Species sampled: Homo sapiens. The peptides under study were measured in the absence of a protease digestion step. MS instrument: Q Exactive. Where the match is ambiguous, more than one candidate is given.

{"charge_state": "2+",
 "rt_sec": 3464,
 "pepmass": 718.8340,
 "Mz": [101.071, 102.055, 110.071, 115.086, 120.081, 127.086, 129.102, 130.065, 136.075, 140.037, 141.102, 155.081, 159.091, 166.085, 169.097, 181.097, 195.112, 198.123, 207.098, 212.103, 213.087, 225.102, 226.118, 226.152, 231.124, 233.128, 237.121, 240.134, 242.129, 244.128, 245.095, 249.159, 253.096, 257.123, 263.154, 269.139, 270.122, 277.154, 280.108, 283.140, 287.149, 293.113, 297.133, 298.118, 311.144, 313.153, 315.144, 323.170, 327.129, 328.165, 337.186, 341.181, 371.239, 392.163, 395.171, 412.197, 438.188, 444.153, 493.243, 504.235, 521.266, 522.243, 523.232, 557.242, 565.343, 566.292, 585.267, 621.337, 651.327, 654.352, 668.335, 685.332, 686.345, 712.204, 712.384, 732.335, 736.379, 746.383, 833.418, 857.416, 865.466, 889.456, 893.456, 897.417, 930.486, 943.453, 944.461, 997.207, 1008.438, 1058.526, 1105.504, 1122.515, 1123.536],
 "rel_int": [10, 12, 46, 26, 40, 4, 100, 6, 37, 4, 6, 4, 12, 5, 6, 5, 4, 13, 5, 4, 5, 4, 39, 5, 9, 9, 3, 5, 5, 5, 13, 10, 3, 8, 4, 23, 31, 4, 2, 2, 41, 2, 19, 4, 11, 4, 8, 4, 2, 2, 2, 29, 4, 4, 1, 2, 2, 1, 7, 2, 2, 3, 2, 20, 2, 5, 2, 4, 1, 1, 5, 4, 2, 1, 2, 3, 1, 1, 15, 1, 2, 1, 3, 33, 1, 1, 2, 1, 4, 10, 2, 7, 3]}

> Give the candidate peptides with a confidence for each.
QWPQPDKPM(ox)FF, probability 99%

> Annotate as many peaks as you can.
166.09 = y1; 313.15 = y2; 557.24 = y4; 685.33 = y5; 897.42 = y7; 1122.52 = y9; 315.14 = b2; 412.20 = b3; 493.24 = y4-64; 621.34 = y5-64; 833.42 = y7-64; 1008.44 = y8-17; 504.24 = y8-18^2+; 1058.53 = y9-64; 1105.50 = y9-17; 297.13 = b2-18; 298.12 = b2-17; 395.17 = b3-17; 522.24 = b4-18; 523.23 = b4-17; 101.07 = a1; 287.15 = a2; 323.17 = internal PQP; 341.18 = internal PDK; 392.16 = internal PM(ox)F; 566.29 = internal PQPDK; 585.27 = internal PDKPM(ox); 732.34 = internal PDKPM(ox)F; 120.08 = immonium F; 159.09 = immonium W